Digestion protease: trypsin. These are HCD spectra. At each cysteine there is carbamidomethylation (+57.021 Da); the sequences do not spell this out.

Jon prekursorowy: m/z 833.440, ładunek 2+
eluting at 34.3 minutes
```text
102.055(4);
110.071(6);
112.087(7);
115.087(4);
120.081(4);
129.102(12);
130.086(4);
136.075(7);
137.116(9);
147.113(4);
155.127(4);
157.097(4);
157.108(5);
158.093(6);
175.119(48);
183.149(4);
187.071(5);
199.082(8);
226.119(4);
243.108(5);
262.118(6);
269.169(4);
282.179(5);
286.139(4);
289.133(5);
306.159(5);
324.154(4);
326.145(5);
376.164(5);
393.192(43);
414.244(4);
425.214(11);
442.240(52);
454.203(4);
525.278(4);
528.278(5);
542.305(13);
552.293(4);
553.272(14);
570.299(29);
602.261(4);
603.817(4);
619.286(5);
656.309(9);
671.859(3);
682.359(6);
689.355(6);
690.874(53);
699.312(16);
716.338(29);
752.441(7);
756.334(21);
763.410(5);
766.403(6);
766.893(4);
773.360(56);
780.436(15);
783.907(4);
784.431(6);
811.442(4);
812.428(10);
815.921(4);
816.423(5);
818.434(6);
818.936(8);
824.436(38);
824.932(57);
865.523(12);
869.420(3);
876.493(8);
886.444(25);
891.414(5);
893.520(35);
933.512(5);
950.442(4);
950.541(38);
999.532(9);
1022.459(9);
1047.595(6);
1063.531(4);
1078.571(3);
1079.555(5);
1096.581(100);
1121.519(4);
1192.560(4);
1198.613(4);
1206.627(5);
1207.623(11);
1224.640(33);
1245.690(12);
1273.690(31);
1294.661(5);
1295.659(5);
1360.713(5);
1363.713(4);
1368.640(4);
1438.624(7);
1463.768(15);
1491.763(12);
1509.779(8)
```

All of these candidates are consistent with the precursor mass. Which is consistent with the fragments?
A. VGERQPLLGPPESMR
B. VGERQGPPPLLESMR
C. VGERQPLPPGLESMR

A = VGERQPLLGPPESMR.

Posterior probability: 99%
Explained peaks: 102.06 imm(E), 112.09 imm(R-NH3), 129.10 a2, 157.10 b2, 157.11 y1-H2O, 158.09 y1-NH3, 175.12 y1, 187.07 int. GE, 226.12 int. QP, 286.14 b3, 289.13 y2-NH3, 306.16 y2, 324.15 int. PPE, 376.16 y3-NH3, 393.19 y3, 414.24 a4, 425.21 b4-NH3, 442.24 b4, 542.31 a5, 552.29 b5-H2O, 553.27 b5-NH3, 570.30 b5, 602.26 y5-NH3, 603.82 y11-H2O^2+, 619.29 y5, 671.86 b13-H2O^2+, 682.36 y12-NH3^2+, 690.87 y12^2+, 699.31 y6-NH3, 716.34 y6, 752.44 a7, 756.33 y7-NH3, 763.41 b7-NH3, 773.36 y7, 780.44 b7, 783.91 y14^2+, 824.44 p-H2O^2+, 824.93 p-NH3^2+, 865.52 a8, 869.42 y8-NH3, 876.49 b8-NH3, 886.44 y8, 893.52 b8, 933.51 b9-NH3, 950.54 b9, 999.53 y9, 1047.60 b10, 1078.57 y10-H2O, 1079.56 y10-NH3, 1096.58 y10, 1206.63 y11-H2O, 1207.62 y11-NH3, 1224.64 y11, 1245.69 a12, 1273.69 b12, 1360.71 b13, 1363.71 y12-NH3, 1463.77 a14, 1491.76 b14, 1509.78 y13